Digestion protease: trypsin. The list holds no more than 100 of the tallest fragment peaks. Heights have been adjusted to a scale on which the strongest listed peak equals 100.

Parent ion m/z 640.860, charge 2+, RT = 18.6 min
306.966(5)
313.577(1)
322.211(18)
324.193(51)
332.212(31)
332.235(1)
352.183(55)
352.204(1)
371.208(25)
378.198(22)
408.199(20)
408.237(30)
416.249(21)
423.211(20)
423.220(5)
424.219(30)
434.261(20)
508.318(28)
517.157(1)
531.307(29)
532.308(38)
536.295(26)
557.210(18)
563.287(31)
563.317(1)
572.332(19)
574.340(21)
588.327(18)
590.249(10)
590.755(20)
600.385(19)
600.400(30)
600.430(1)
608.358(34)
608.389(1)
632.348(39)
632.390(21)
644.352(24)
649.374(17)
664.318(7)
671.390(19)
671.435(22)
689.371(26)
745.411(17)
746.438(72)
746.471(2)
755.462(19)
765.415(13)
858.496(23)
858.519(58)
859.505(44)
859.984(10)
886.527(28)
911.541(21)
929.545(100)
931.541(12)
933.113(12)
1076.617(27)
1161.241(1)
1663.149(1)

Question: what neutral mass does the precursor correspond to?
Multiplying (m/z − 1.00728) by 2 gives a neutral mass of 1279.705 Da.

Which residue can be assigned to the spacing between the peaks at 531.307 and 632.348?
Observed 101.041, residue mass 101.048, matched to threonine (T).

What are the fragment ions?
423.211 b3, 531.307 y4, 536.295 b4, 632.348 y5, 649.374 b5, 745.411 y6, 858.519 y7, 911.541 y8-H2O, 929.545 y8, 1076.617 y9

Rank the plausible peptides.
[+57.0215]-FFALLTPTWK (highly likely)

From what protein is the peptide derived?
Acrosin-binding protein (Acrbp, Q3V140), residues 45 to 54.

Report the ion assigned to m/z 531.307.
At m/z 531.307: y4, corresponding to the last 4 residues (PTWK), charge 1+.